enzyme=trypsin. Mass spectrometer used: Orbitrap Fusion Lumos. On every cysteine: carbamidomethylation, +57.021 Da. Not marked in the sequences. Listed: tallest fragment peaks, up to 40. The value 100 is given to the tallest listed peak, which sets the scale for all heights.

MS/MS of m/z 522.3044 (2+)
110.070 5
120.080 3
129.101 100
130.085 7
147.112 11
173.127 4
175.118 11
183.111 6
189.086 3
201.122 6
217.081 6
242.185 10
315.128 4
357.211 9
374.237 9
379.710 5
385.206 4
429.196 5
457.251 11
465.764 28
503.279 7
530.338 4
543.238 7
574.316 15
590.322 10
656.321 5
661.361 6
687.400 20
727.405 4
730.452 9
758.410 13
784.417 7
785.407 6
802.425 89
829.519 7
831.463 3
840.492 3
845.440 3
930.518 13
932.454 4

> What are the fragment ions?
y1 +K: 147.112
y3 +NI: 374.237
y4 +E: 503.279
y5 +A: 574.316
y6 +L: 687.400
y7 +D: 802.425
y8 +K: 930.518
y8++: 465.764
b2 +IK: 242.185
b3 +D: 357.211
b7: 784.417
y1-H2O: 129.101
y1-NH3: 130.085
y8-NH3++: 457.251
internal AEN: 315.128
internal DLAE: 429.196

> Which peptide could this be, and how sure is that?
#1 IKDLAENIK - 99%
Likely also present: LSSPATLNSR [z=2] - y1 175.118, b2 201.122, b4 385.206, y5 590.322, y6 661.361, y7 758.410, y8 845.440